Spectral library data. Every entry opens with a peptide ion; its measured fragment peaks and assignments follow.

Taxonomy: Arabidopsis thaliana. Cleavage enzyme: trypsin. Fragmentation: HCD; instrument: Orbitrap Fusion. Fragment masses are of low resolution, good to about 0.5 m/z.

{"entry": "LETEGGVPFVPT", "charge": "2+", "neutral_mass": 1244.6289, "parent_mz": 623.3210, "peakList": [[213.12, 24], [215.12, 50, "a2+"], [217.14, 999, "y2+"], [218.04, 101], [231.10, 26], [243.19, 45, "b2+"], [244.19, 24], [245.14, 136], [246.11, 27], [287.20, 24], [297.28, 44], [316.29, 72], [325.19, 33], [326.20, 24], [327.15, 31], [343.22, 37], [343.92, 28], [344.33, 126, "b3+"], [345.16, 54], [358.25, 25], [399.23, 33], [426.29, 40], [429.18, 24], [438.38, 34], [444.28, 26], [446.26, 42], [455.13, 29], [456.26, 35], [457.24, 46], [458.32, 25], [473.31, 24, "b4+"], [512.32, 27, "b5-H2O+"], [527.30, 33], [528.35, 25], [529.31, 31], [539.28, 30], [545.45, 34], [555.35, 35], [557.34, 27], [559.33, 25], [560.41, 53, "y5+"], [569.30, 32, "b6-H2O+"], [570.19, 26], [573.36, 40], [586.34, 59], [587.34, 42], [588.30, 32], [595.36, 25], [640.34, 27], [641.43, 48, "y6-H2O+"], [642.44, 51], [650.49, 26], [658.34, 63], [659.54, 27], [668.44, 72, "b7-H2O+"], [669.37, 46], [670.54, 25], [671.56, 26], [686.42, 81, "b7+"], [687.55, 50], [902.57, 28], [912.64, 31], [930.65, 59, "b9+"], [931.63, 40, "b9+ iso1"]]}
Estimated confidence: 99%